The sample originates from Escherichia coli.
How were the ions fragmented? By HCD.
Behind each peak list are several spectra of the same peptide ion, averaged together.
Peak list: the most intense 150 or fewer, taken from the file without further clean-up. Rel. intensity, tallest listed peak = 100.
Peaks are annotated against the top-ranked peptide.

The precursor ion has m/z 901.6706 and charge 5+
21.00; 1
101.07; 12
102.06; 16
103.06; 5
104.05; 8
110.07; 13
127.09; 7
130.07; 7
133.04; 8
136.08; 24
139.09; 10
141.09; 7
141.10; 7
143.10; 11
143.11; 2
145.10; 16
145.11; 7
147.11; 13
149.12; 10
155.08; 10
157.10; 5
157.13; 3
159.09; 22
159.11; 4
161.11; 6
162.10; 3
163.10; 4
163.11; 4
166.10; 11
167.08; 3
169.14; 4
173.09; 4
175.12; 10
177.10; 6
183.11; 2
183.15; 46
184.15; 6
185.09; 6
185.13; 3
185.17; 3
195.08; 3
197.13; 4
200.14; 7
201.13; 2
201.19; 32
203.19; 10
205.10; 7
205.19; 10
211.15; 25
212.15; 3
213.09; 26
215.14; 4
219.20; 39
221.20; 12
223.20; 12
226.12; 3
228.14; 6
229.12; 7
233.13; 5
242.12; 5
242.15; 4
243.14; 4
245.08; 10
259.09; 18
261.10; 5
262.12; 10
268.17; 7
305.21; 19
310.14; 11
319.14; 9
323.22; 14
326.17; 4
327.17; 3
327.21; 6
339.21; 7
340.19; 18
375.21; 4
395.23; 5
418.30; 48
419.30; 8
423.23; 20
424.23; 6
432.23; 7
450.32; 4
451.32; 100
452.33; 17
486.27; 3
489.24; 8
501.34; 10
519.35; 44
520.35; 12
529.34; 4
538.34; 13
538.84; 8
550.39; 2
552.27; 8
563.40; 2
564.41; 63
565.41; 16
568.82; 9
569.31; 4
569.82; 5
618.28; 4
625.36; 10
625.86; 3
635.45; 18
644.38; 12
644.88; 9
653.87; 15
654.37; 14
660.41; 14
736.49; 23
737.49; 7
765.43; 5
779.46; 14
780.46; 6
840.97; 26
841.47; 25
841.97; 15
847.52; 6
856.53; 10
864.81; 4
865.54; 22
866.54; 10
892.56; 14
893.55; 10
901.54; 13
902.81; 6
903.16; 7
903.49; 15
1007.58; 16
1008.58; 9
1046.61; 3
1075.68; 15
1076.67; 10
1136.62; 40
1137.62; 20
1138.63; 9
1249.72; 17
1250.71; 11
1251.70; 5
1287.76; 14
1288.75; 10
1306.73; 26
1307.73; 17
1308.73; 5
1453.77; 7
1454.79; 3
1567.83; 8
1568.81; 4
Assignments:
- 451.32: y_1
- 564.41: y_2
- 635.45: y_3
- 736.49: y_4
- 865.54: y_5
- 1075.68: y_7
- 538.34: y_7 2+
- 1287.76: y_9
- 644.38: y_9 2+
- 418.30: b_1
- 519.35: b_2
- 779.46: b_4
- 892.56: b_5
- 1007.58: b_6
- 1136.62: b_7
- 1249.72: b_8
- 1306.73: b_9
- 1453.77: b_10
- 1567.83: b_11
- 847.52: y_5-H2O
- 529.34: y_7-H2O 2+
- 501.34: b_2-H2O
- 127.09: int. GP-CO
- 145.10: int. TA-CO
- 155.08: int. GP
- 157.10: int. VG
- 157.13: int. AI-CO
- 173.09: int. TA
- 177.10: int. GF-CO
- 183.15: int. PL-CO
- 185.09: int. PD-CO
- 185.13: int. AI
- 200.14: int. NL-CO
- 201.13: int. LD-CO
- 205.10: int. GF
- 211.15: int. PL
- 213.09: int. PD
- 215.14: int. EL-CO
- 228.14: int. NL
- 229.12: int. LD
- 242.12: int. SGP
- 243.14: int. EL
- 245.08: int. DE
- 262.12: int. FN
- 268.17: int. GPL
- 310.14: int. PDP
- 319.14: int. GFN
- 326.17: int. LPD
- 327.21: int. NLV
- 340.19: int. PIE
- 375.21: int. FNL
- 423.23: int. PLPD
- 432.23: int. LGFN
- 489.24: int. PYLD
- 552.27: int. PDPIE
- 618.28: int. PYLDE
- 625.36: int. PIETAI
- 102.06: imm E
- 133.04: imm C(cam)
- 136.08: imm Y
- 305.21: intact tag
- 184.15: int. PL-CO iso1
- 212.15: int. PL iso1
- 419.30: b_1 iso1
- 424.23: int. PLPD iso1
- 452.33: y_1 iso1
- 520.35: b_2 iso1
- 538.84: y_7 2+ iso1
- 565.41: y_2 iso1
- 644.88: y_9 2+ iso1
- 737.49: y_4 iso1
- 780.46: b_4 iso1
- 866.54: y_5 iso1
- 893.55: b_5 iso1
- 1008.58: b_6 iso1
- 1076.67: y_7 iso1
- 1137.62: b_7 iso1
- 1138.63: b_7 iso2
- 1250.71: b_8 iso1
- 1251.70: b_8 iso2
- 1288.75: y_9 iso1
- 1307.73: b_9 iso1
- 1308.73: b_9 iso2
- 1454.79: b_10 iso1
- 1568.81: b_11 iso1
Rank 1: [iTRAQ8plex]-LTPYLDELGFNLVGYGC[Carbamidomethyl]TTC[Carbamidomethyl]IGNSGPLPDPIETAIK[iTRAQ8plex]
Reliability: probable
Molecular formula: C188[13C]14H319N47[15N]2O62S2 | Matched intensity: 67% | Bond coverage: 17 of 35 | Protein match: Aconitate hydratase A (acnA, P25516) | Organism: Escherichia coli | Residues whose order the peaks leave open: P3-Y4, L12-L27, P28-D29, P30-I31